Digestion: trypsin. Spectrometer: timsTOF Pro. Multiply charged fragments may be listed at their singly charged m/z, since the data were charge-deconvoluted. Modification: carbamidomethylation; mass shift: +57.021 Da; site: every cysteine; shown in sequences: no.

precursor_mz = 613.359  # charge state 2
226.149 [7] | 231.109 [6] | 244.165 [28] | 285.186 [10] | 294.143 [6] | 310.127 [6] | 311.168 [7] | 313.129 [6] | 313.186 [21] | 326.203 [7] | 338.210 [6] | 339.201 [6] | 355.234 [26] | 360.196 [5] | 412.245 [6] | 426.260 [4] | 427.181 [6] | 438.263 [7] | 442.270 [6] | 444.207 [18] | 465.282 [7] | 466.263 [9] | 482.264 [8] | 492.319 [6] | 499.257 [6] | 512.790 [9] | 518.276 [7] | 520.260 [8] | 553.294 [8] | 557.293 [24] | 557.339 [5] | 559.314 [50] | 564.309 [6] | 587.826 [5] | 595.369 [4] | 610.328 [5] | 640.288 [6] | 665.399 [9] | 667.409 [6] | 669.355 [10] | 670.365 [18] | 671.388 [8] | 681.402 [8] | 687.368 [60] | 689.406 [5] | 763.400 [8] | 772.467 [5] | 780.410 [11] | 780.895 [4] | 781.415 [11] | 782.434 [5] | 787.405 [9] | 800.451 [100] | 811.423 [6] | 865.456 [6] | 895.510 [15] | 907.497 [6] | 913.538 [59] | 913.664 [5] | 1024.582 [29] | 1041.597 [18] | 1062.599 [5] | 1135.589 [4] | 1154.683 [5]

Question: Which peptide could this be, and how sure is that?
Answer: {"ALQILQSIDPK": 0.99}

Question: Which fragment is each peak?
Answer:
244.165 → y2
313.186 → b3
355.234 → LQI internal
442.270 → ILQS internal
444.207 → QSID internal
512.790 → y9-NH3++
559.314 → y5
667.409 → b6
669.355 → y6-H2O
687.368 → y6
782.434 → y7-H2O
800.451 → y7
895.510 → y8-H2O
913.538 → y8
1024.582 → y9-NH3
1041.597 → y9
1062.599 → b10-NH3
1154.683 → y10

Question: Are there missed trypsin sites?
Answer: There are none.

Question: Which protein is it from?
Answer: Signal transducing adapter molecule 2 (Stam2, O88811), residues 300 to 310.

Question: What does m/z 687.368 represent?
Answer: At m/z 687.368 the ion is y6, which denotes the last 6 residues (QSIDPK), charge 1+.

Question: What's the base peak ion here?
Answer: The ion y7 gives the peak at m/z 800.451; it corresponds to the last 7 residues (LQSIDPK), charge 1+.